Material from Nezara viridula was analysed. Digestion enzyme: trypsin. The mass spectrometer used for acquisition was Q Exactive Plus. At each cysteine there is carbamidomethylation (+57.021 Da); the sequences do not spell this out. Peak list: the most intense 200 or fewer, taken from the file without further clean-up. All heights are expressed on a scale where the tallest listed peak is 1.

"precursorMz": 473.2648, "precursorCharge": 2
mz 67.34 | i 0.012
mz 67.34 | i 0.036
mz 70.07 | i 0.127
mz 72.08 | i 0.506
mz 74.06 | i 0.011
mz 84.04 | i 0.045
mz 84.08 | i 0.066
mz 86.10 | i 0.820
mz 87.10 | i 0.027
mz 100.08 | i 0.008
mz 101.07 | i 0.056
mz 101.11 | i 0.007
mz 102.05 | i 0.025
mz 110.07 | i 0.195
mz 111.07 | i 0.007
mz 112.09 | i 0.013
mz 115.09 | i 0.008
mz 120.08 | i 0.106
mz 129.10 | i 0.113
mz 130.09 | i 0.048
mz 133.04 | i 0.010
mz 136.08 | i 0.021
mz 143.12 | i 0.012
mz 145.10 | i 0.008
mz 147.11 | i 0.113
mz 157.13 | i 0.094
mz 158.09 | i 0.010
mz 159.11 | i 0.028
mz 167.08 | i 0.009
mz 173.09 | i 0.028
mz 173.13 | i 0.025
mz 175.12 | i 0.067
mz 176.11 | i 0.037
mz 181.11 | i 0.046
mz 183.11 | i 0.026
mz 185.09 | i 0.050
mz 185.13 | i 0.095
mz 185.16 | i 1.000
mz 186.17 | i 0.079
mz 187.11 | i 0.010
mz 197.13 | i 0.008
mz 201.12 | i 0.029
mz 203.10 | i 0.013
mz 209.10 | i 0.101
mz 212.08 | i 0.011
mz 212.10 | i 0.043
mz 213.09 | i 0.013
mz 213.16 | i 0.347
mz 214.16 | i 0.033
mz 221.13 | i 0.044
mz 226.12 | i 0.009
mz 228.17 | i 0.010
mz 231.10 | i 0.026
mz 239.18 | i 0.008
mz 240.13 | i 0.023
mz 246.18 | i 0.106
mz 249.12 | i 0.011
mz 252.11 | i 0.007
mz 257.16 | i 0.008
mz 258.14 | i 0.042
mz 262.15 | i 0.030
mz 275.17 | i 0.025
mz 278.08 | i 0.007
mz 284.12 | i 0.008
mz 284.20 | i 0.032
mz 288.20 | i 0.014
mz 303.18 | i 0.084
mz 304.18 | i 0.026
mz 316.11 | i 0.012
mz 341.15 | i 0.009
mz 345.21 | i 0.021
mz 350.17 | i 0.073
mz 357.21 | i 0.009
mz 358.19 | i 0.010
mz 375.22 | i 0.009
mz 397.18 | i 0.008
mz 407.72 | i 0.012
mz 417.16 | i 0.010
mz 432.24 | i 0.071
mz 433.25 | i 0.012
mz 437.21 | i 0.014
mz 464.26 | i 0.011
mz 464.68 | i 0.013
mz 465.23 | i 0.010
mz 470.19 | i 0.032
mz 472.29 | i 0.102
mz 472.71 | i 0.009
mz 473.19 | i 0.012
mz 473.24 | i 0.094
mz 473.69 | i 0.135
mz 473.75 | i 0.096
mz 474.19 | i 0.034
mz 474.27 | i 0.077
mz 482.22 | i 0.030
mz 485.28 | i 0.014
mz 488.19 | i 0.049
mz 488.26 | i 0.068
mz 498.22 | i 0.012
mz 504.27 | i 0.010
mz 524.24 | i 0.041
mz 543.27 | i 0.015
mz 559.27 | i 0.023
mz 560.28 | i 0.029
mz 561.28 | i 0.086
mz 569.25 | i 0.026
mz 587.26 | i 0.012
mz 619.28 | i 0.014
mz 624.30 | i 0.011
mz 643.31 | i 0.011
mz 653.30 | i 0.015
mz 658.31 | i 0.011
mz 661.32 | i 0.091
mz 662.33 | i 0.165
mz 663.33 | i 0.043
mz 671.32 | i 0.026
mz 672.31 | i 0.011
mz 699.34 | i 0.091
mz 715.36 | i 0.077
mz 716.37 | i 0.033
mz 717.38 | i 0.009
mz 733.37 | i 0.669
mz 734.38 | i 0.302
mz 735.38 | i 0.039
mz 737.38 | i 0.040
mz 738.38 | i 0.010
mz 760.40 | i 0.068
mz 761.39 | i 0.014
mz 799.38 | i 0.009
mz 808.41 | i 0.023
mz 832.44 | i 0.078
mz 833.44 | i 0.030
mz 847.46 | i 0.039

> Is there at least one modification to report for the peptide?
No, nothing to report.

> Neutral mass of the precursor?
That works out to 944.515 Da: (m/z − 1.00728) × 2.

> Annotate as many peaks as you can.
* 147.11 = y(1) +K
* 246.18 = y(2) +V
* 375.22 = y(3) +E
* 432.24 = y(4) +G
* 561.28 = y(5) +E
* 662.33 = y(6) +T
* 733.37 = y(7) +A
* 832.44 = y(8) +V
* 213.16 = b(2) +LV
* 284.20 = b(3) +A
* 129.10 = y(1)-H2O
* 130.09 = y(1)-NH3
* 228.17 = y(2)-H2O
* 357.21 = y(3)-H2O
* 543.27 = y(5)-H2O
* 715.36 = y(7)-H2O
* 358.19 = y(7)-H2O++
* 407.72 = y(8)-H2O++
* 185.16 = a(2)
* 464.26 = p-H2O++
* 145.10 = internal AT-CO
* 173.09 = internal AT
* 203.10 = internal TE-CO
* 213.09 = internal TE-H2O
* 231.10 = internal TE
* 316.11 = internal EGE
* 417.16 = internal TEGE
* 72.08 = imm(V)
* 74.06 = imm(T)
* 84.04 = imm(E-H2O)
* 84.08 = imm(K-NH3)
* 86.10 = imm(L/I)
* 101.11 = imm(K)
* 102.05 = imm(E)
* 87.10 = imm(L/I) isotope
* 186.17 = a(2) isotope
* 214.16 = b(2) isotope
* 433.25 = y(4) isotope
* 663.33 = y(6) isotope
* 716.37 = y(7)-H2O isotope
* 734.38 = y(7) isotope
* 735.38 = y(7) 2nd isotope
* 833.44 = y(8) isotope

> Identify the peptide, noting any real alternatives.
1) LVATEGEVK	99%